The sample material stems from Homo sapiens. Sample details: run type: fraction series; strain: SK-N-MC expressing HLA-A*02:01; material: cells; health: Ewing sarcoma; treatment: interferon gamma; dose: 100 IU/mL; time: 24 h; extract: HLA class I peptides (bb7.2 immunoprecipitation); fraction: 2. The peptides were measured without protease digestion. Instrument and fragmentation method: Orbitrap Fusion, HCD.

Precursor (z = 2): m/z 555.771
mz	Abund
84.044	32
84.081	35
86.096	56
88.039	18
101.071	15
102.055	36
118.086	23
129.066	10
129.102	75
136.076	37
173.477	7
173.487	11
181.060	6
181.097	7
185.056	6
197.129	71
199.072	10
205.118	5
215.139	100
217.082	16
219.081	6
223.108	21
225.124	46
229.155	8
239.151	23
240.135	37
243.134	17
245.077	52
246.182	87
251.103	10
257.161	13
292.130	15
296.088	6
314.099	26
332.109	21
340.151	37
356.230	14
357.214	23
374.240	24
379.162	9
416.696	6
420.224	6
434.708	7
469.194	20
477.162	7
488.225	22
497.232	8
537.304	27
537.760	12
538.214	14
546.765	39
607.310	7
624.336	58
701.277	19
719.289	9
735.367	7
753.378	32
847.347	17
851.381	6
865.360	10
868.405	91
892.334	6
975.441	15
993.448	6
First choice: ELDESYQKV
P(correct): 99%
Mods: none
Calculated mass: 1109.5241 Da
Share of listed intensity explained: 78%
Backbone bonds with an ion: 7 of 8
Source protein: Lymphokine-activated killer T-cell-originated protein kinase (PBK, Q96KB5)
Position in protein: 285-293
Precursor neutral mass: 1109.527 Da
Residues whose order the peaks leave open: E1-L2
Peak labels: 84.044 immonium E-H2O; 84.081 immonium K-NH3; 86.096 immonium L/I; 88.039 immonium D; 101.071 immonium Q; 102.055 a1; 118.086 y1; 136.076 immonium Y; 199.072 int ES-H2O; 215.139 a2; 217.082 int ES; 223.108 int SY-CO; 225.124 b2-H2O; 229.155 y2-NH3; 243.134 b2; 245.077 int DE; 246.182 y2; 251.103 int SY; 257.161 int QK; 292.130 int YQ; 314.099 int DES-H2O; 332.109 int DES; 340.151 b3-H2O; 356.230 y3-H2O; 357.214 y3-NH3; 374.240 y3; 379.162 int SYQ; 420.224 int YQK; 434.708 y7^2; 469.194 b4-H2O; 488.225 b8-H2O^2; 497.232 b8^2; 537.304 y4; 546.765 prec-H2O^2; 607.310 y5-NH3; 624.336 y5; 719.289 b6-H2O; 735.367 y6-H2O; 753.378 y6; 847.347 b7-H2O; 851.381 y7-NH3; 865.360 b7; 868.405 y7; 975.441 b8-H2O; 993.448 b8